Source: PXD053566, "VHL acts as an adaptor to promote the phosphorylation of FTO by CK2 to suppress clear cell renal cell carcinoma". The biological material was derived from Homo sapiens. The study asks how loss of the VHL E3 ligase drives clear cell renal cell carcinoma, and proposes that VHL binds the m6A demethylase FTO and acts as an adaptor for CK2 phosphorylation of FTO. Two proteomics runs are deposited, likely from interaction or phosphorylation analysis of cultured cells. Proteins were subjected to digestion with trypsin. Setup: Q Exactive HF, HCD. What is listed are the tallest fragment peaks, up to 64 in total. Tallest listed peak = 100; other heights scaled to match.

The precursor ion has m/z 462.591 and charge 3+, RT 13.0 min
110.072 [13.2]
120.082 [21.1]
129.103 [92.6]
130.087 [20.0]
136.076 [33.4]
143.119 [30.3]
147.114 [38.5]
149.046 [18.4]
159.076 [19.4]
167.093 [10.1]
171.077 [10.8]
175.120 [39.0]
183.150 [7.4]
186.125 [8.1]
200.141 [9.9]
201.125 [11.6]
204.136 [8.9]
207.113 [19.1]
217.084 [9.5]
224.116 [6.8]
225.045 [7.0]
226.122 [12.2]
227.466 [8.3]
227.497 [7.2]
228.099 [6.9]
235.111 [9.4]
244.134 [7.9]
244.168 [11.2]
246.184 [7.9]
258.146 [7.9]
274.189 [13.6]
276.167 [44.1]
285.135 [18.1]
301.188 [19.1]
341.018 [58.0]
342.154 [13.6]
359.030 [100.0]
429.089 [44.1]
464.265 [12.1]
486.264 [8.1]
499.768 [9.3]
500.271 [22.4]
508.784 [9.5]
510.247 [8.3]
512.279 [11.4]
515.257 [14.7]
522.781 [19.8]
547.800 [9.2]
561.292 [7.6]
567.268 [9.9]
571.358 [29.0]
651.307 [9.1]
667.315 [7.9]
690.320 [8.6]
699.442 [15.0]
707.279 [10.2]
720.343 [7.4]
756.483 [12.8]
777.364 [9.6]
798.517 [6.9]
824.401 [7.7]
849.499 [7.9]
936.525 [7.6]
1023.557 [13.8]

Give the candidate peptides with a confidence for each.
* KYASSANLH[Carbamidomethyl]LPK - 85%

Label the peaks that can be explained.
147.114 y1; 244.168 y2; 276.167 y4^2; 849.499 y7; 936.525 y8; 1023.557 y9; 512.279 y9^2; 547.800 y10^2; 515.257 b9^2; 129.103 y1-H2O; 130.087 y1-NH3; 110.072 imm(H); 136.076 imm(Y)

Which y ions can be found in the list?
y1, y2, y4, y7, y8, y9 and y10.

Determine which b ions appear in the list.
b9.